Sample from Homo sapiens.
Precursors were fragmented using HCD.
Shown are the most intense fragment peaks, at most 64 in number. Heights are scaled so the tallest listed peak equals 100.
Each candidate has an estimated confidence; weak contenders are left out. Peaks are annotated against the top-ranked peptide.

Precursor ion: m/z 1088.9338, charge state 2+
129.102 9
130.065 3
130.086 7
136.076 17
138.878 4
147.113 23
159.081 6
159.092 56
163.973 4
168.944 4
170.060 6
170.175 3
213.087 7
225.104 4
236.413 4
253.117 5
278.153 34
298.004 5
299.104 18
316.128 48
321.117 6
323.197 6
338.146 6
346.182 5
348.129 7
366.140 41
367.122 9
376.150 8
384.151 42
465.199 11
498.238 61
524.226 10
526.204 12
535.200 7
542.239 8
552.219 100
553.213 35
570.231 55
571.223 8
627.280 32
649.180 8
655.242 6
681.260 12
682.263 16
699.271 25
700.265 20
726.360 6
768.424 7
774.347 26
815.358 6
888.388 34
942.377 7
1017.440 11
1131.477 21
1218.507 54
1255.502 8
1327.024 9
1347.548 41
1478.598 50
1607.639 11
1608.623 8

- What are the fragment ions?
  147.113: y1 +K
278.153: y2 +M
498.238: y4 +GY
627.280: y5 +E
774.347: y6 +F
888.388: y7 +N
1017.440: y8 +E
1131.477: y9 +N
1218.507: y10 +S
1347.548: y11 +E
1478.598: y12 +M
1607.639: y13 +E
384.151: b4
570.231: b5 +W
699.271: b6 +E
129.102: y1-H2O
130.086: y1-NH3
366.140: b4-H2O
367.122: b4-NH3
552.219: b5-H2O
681.260: b6-H2O
542.239: a5
316.128: int(WE)
136.076: Y immonium
159.092: W immonium

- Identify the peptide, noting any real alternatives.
  [Gln->pyro-Glu]-QNGTWEMESNENFEGYMK (firm, 99%)